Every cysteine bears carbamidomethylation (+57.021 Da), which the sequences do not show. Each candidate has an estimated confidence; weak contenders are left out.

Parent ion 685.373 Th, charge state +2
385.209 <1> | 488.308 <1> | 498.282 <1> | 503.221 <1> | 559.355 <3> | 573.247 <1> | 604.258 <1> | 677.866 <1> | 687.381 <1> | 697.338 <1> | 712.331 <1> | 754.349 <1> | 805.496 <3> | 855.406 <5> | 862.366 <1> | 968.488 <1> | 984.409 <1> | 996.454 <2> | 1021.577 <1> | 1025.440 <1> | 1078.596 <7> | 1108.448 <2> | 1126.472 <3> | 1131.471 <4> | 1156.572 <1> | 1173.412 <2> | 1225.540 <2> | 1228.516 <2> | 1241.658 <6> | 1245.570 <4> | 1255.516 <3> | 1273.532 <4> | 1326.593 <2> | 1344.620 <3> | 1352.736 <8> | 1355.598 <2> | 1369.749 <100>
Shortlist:
1. KYGSEFVALISR (90%)
Formula: C63H100N16O18; Calculated monoisotopic mass: 1368.7402 Da; Matched intensity: 65%; Bond coverage: 6 of 11; Observed mass: 1368.731 Da
Fragment annotation: 1369.749 [prec], 1078.596 [y_10], 1241.658 [y_11], 805.496 [y_7], 559.355 [y_5], 1021.577 [y_9], 712.331 [b_6]
Probably co-isolated: LTSTITGVEM(ox)FR/2 at m/z 685.85, with 697.338 [y_5], 855.406 [y_7], 968.488 [y_8], 1156.572 [y_10]

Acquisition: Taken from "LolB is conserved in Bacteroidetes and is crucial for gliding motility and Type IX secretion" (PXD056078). Source species: Flavobacterium johnsoniae. Cleavage enzyme: trypsin. Measured on timsTOF Pro.